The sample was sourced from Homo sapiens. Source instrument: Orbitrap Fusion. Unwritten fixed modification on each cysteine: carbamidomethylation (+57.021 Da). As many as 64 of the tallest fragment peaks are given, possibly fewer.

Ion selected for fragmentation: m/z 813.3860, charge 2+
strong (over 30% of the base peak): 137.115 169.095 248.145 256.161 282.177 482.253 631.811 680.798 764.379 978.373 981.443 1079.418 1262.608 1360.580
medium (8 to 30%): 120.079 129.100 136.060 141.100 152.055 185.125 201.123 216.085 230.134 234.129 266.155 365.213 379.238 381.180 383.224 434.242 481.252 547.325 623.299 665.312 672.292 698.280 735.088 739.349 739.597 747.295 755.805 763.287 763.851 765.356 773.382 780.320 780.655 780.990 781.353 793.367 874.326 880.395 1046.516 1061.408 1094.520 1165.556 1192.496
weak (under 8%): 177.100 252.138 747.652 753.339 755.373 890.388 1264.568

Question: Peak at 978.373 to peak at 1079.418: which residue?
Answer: Measured gap 101.045 versus residue mass 101.048: a match to threonine (T).

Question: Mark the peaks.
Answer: 141.100 (int. PA-CO) | 169.095 (int. PA) | 185.125 (y1) | 248.145 (b2-H2O) | 256.161 (y2) | 266.155 (b2) | 282.177 (int. PAI) | 383.224 (int. PAIT) | 434.242 (b4) | 482.253 (y4) | 547.325 (b5) | 631.811 (y12-H3PO4^2+) | 665.312 (y6-H3PO4) | 672.292 (y12-NH3^2+) | 680.798 (y12^2+) | 763.287 (y6) | 764.379 (p-H3PO4^2+) | 793.367 (y7-H3PO4) | 874.326 (y7-NH3) | 880.395 (y8-H3PO4) | 978.373 (y8) | 981.443 (y9-H3PO4) | 1046.516 (b10-H3PO4) | 1061.408 (y9-H2O) | 1079.418 (y9) | 1094.520 (y10-H3PO4) | 1165.556 (y11-H3PO4) | 1192.496 (y10) | 1262.608 (y12-H3PO4) | 1360.580 (y12)

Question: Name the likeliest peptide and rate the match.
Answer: K[Label:13C(6)15N(2)]EPAITSQNS[Phospho]PEAR[Label:13C(6)15N(4)]
Match probability: 99%

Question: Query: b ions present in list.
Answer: b2, b4 and b5.

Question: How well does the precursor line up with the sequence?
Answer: The error is -0.1 ppm relative to the theoretical m/z of 813.3861.

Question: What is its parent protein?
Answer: Transcription elongation factor A protein 1 (TCEA1, P23193), residues 91 to 104.